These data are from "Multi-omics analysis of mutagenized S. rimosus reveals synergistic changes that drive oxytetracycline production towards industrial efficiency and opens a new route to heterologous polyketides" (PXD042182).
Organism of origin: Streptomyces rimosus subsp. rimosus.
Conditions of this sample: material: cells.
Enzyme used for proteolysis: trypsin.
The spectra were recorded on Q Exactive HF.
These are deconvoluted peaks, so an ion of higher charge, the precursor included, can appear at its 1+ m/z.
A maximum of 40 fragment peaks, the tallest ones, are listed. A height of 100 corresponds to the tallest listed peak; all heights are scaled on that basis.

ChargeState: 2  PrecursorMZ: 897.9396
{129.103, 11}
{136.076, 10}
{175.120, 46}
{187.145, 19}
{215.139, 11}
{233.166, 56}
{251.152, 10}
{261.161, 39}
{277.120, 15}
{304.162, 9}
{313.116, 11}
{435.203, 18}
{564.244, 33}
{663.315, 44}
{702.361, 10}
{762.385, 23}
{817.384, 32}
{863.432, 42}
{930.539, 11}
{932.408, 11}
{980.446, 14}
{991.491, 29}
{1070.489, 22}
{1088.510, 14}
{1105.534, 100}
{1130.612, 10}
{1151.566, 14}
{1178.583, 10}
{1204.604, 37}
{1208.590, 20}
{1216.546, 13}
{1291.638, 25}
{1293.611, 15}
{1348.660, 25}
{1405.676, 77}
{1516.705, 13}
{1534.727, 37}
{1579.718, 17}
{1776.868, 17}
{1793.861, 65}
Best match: IFEGGSVNQTVVEMER
How sure: firm
Elemental formula: C76H123N21O27S | Theoretical neutral mass: 1793.8618 Da | Precursor mass error: +1.6 ppm | Share of listed intensity explained: 66% | Cleavages seen: 14 of 15 | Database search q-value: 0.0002 | Observed mass: 1793.865 Da | Residues whose order the peaks leave open: I1-F2
Peak annotations: 175.120 y(1), 304.162 y(2), 435.203 y(3), 564.244 y(4), 663.315 y(5), 762.385 y(6), 863.432 y(7), 991.491 y(8), 1105.534 y(9), 1204.604 y(10), 1291.638 y(11), 1348.660 y(12), 1405.676 y(13), 1534.727 y(14), 261.161 b(2), 1088.510 y(9)-NH3, 1516.705 y(14)-H2O, 233.166 a(2), 277.120 internal FE